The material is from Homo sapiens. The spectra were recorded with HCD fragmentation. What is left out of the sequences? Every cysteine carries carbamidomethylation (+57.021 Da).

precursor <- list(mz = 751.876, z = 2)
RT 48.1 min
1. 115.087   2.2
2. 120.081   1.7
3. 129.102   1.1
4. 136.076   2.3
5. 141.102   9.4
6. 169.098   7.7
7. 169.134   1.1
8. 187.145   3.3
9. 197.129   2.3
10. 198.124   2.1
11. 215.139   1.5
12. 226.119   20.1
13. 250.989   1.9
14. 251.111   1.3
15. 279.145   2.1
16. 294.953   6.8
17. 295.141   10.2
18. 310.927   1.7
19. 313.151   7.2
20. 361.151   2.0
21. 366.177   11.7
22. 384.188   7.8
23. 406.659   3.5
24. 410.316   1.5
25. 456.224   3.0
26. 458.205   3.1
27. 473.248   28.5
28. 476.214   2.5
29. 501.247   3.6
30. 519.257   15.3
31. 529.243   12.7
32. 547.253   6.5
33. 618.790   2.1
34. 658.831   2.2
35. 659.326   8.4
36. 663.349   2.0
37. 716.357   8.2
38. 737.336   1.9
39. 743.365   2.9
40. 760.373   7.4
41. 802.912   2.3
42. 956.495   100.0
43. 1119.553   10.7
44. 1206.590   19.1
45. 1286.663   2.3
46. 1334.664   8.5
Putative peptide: APQSYPVTWPGSGR
P(correct): 0.99
Elemental formula: C68H99N19O20 | Theoretical neutral mass: 1501.7314 Da | Backbone bonds with an ion: 8 of 13 | Protein match: Protein FAM163A (FAM163A, Q96GL9) | Protein's organism: Homo sapiens | Measured neutral mass: 1501.737 Da | Order not shown by the fragments: P6-V7, P10-R14
Marked peaks:
y(5)	473.25
y(6)	659.33
y(7)	760.37
y(9)	956.50
y(10)	1119.55
y(11)	1206.59
y(12)	1334.66
y(13)^2	716.36
b(2)	169.10
b(4)	384.19
b(5)	547.25
b(7)	743.37
y(5)-17	456.22
y(12)-18^2	658.83
b(3)-18	279.15
b(4)-18	366.18
b(5)-18	529.24
a(2)	141.10
a(5)	519.26
internal PV-28	169.13
internal PV	197.13
internal PQ-28	198.12
internal PQ	226.12
internal PQS-18	295.14
internal PQS	313.15
internal PQSY	476.21
immonium Y	136.08